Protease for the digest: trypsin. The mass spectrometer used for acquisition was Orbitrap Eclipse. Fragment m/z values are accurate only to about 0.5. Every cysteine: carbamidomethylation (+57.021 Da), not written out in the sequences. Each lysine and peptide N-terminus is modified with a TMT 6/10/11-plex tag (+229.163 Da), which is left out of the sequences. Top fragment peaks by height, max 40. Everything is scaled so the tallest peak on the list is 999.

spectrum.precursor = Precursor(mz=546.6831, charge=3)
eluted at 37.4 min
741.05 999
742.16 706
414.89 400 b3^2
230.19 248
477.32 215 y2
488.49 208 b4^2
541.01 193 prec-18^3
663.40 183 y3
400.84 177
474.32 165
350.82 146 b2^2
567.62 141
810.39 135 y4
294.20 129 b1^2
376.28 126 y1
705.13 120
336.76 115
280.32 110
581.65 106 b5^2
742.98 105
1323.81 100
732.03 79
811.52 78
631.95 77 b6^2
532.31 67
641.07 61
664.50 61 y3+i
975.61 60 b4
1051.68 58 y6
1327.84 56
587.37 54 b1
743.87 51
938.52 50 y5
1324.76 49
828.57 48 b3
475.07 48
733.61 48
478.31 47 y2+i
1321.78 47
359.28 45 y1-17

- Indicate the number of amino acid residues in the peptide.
  Peptide length = 7 residues.

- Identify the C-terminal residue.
  The residue is lysine (K).

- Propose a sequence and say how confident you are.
  1. KLQFWTK - 99%

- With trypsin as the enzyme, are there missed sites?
  1 altogether: after K1.

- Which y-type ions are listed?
  y1, y2, y3, y4, y5 and y6.

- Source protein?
  Carboxylic ester hydrolase (Ces2g, E9PV38), residues 535 to 541.